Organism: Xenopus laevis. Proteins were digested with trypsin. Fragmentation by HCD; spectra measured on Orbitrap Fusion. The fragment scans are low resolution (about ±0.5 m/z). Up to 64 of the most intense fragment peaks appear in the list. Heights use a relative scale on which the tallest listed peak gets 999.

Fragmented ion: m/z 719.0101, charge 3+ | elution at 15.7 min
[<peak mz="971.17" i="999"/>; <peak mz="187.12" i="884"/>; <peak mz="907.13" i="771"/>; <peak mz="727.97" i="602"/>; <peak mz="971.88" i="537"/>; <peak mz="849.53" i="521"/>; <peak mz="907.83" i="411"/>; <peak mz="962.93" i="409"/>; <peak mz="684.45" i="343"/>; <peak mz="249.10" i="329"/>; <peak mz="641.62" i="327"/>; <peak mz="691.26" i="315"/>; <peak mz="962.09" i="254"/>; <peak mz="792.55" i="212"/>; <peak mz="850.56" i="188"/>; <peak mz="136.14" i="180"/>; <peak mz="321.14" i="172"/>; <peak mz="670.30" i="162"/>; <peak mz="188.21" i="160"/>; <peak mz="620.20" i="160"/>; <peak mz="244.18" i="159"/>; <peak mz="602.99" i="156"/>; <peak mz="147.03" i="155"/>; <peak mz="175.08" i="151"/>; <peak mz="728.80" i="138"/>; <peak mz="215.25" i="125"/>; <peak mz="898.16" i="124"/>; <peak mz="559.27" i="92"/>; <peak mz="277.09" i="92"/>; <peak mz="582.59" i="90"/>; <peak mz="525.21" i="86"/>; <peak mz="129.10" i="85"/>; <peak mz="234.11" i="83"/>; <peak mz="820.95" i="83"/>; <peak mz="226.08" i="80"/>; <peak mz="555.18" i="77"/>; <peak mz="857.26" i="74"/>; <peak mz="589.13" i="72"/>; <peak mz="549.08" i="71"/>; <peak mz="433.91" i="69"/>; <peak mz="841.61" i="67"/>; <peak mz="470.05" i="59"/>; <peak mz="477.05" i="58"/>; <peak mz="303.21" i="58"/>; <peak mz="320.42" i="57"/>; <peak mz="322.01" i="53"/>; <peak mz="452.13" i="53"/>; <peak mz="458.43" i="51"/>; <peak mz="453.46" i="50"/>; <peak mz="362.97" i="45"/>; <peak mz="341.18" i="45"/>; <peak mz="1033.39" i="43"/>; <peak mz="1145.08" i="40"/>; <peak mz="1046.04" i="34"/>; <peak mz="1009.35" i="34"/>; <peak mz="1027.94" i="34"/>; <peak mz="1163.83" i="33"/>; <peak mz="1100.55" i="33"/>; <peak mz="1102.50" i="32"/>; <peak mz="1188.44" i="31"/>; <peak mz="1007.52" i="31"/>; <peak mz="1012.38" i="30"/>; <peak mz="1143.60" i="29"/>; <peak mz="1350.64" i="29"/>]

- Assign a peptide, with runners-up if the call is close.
  TLQDNESYSAQRFPNTQR, 0.99

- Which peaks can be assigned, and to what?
  136.14 -> immonium Y, 175.08 -> y1+, 187.12 -> a2+, 215.25 -> b2+, 303.21 -> y2+, 458.43 -> b4+, 559.27 -> y9++, 602.99 -> y10++, 684.45 -> y11++, 727.97 -> y12++, 792.55 -> y13++, 849.53 -> y14++, 898.16 -> y15-H2O++, 907.13 -> y15++, 962.09 -> y16-H2O++, 971.17 -> y16++, 1100.55 -> y9-NH3+, 1350.64 -> y11-NH3+